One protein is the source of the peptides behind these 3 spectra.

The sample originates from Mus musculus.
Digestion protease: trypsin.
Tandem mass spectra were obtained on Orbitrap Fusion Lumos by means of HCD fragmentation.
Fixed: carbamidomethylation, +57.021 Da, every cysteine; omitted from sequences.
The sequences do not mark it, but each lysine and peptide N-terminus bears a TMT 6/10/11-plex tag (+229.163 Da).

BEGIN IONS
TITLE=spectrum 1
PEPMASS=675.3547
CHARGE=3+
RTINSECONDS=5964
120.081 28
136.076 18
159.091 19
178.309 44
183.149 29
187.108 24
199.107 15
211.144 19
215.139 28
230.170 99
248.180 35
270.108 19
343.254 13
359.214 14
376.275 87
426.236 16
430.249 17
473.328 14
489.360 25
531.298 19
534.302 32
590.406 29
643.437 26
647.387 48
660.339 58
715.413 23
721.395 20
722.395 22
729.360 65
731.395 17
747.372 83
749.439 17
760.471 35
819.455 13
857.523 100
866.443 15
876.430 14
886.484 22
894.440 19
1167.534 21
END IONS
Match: EATESFASDPILYRPV
Est. probability: 99%
Other contenders: -
What each peak is: [(857.523, "y7"), (230.170, "whole tag"), (747.372, "b5"), (729.360, "b5-H2O"), (660.339, "b4"), (647.387, "y5"), (760.471, "y6"), (534.302, "y4"), (183.149, "int. PI-CO"), (120.081, "immonium F"), (215.139, "y2"), (1167.534, "b9"), (894.440, "b6"), (211.144, "int. PI"), (531.298, "b3"), (136.076, "immonium Y"), (430.249, "b2"), (866.443, "a6"), (876.430, "b6-H2O"), (359.214, "b1")]

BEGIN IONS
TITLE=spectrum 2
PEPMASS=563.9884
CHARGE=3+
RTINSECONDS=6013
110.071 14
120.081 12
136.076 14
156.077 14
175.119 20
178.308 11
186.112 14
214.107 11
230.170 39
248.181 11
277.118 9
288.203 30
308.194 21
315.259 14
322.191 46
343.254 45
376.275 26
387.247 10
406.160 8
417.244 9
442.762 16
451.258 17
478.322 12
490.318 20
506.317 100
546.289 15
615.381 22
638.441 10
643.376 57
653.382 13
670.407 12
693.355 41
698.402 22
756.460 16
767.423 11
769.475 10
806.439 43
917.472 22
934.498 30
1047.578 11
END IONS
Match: IYHLQLFEELR
Est. probability: 99%
Other contenders: -
What each peak is: [(506.317, "b2"), (643.376, "b3"), (322.191, "b3 2+"), (343.254, "b1"), (806.439, "y6"), (693.355, "y5"), (230.170, "whole tag"), (288.203, "y2"), (934.498, "y7"), (917.472, "y7-NH3"), (615.381, "a3"), (175.119, "y1"), (756.460, "b4"), (442.762, "b5 2+"), (546.289, "y4"), (315.259, "a1"), (110.071, "immonium H"), (136.076, "immonium Y"), (478.322, "a2"), (120.081, "immonium F"), (1047.578, "y8"), (277.118, "int. FE"), (417.244, "y3"), (406.160, "int. FEE")]

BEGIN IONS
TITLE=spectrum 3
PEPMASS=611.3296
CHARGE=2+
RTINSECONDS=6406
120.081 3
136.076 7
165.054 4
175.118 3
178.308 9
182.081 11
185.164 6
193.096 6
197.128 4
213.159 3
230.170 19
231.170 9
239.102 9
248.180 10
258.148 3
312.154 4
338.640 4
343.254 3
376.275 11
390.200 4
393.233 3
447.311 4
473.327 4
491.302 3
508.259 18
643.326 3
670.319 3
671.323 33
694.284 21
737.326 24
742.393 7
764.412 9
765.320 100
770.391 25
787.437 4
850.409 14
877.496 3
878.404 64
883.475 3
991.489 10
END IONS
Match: CCSGAIIVL
Est. probability: 98%
Other contenders: -
What each peak is: [(765.320, "b5"), (878.404, "b6"), (737.326, "a5"), (694.284, "b4"), (230.170, "whole tag"), (850.409, "a6"), (991.489, "b7"), (231.170, "y2"), (390.200, "b1"), (213.159, "y2-H2O")]

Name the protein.
Pyruvate kinase PKM (Pkm, P52480).

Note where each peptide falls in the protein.
EATESFASDPILYRPV (93-108), IYHLQLFEELR (389-399), CCSGAIIVL (423-431).

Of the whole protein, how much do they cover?
Residue count: 36 covered of 531 total (7%).